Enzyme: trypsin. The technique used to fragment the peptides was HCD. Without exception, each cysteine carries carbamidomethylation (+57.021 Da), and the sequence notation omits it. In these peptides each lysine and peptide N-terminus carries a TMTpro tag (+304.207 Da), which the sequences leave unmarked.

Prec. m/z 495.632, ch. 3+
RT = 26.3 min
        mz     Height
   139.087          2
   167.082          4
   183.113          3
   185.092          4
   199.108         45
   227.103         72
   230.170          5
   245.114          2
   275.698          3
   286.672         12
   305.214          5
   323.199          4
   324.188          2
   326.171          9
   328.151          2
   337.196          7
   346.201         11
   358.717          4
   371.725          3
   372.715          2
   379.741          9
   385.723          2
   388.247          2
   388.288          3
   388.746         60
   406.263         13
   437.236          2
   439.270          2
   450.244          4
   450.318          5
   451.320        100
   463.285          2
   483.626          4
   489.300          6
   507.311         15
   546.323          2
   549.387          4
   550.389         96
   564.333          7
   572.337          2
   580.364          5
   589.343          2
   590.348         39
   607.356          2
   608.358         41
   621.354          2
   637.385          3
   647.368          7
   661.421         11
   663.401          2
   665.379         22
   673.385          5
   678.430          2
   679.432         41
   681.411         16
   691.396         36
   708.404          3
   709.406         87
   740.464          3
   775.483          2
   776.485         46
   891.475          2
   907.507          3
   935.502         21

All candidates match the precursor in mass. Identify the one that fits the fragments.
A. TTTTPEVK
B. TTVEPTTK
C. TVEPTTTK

TTTTPEVK, labeled A.

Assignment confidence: 99%
Assigned peaks: y1 = 451.320 | y2 = 550.389 | y2^2 = 275.698 | y3 = 679.432 | y4 = 776.485 | y4^2 = 388.746 | y5^2 = 439.270 | b1 = 406.263 | b2 = 507.311 | b3 = 608.358 | b4 = 709.406 | b6 = 935.502 | y3-18 = 661.421 | y4-18^2 = 379.741 | b2-18 = 489.300 | b3-18 = 590.348 | b4-18 = 691.396 | a3 = 580.364 | a4 = 681.411 | a6 = 907.507 | int(TP) = 199.108 | int(PE) = 227.103 | int(PEV) = 326.171 | int(TPE) = 328.151 | intact tag = 305.214